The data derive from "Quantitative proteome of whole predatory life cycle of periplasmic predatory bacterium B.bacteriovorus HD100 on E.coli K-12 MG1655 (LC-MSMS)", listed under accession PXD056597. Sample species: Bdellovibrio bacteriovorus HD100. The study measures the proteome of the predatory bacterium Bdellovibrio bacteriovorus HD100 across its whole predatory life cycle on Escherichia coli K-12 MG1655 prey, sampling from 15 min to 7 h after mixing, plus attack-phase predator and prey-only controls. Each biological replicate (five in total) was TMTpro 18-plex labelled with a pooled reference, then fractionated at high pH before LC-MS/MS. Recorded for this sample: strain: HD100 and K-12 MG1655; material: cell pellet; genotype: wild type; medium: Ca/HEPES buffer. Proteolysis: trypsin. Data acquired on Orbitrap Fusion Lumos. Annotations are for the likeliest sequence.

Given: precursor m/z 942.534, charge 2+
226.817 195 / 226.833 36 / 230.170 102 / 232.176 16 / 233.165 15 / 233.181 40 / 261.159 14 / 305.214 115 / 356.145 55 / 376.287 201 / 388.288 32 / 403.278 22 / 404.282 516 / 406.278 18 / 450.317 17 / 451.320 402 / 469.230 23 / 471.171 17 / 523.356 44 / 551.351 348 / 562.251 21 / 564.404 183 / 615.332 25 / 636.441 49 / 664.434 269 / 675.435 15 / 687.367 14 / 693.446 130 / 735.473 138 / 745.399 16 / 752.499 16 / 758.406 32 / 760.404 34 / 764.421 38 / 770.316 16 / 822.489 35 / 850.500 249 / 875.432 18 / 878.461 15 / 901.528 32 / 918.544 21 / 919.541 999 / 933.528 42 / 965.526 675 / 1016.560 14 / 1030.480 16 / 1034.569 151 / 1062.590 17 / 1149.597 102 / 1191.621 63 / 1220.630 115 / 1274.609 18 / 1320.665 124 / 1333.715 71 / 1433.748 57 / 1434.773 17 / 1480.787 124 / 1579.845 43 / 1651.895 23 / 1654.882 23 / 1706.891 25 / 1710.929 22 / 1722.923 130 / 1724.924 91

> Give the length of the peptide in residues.
Its length is 11 residues.

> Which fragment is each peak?
451.320 y1, 564.404 y2, 693.446 y3, 822.489 y4, 919.541 y5, 1034.569 y6, 1149.597 y7, 1220.630 y8, 1333.715 y9, 1480.787 y10, 404.282 b1, 551.351 b2, 664.434 b3, 735.473 b4, 850.500 b5, 965.526 b6, 1191.621 b8, 1320.665 b9, 1433.748 b10, 675.435 y3-18, 901.528 y5-18, 1016.560 y6-18, 376.287 a1, 523.356 a2, 636.441 a3, 933.528 parent-18^2, 233.165 internal FL-28, 261.159 internal FL, 356.145 internal PEE, 469.230 internal PEEI, 471.171 internal DPEE, 305.214 tag ion

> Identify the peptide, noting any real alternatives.
[TMTpro]-VFLADDPEEIK[TMTpro] (prob. 99%)

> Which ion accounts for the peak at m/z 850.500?
mz=850.500; ion=b5; description=the first 5 residues (VFLAD), charge 1+

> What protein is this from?
Putative pseudouridylate synthase (Bd3264, Q6MIA3), residues 218 to 228.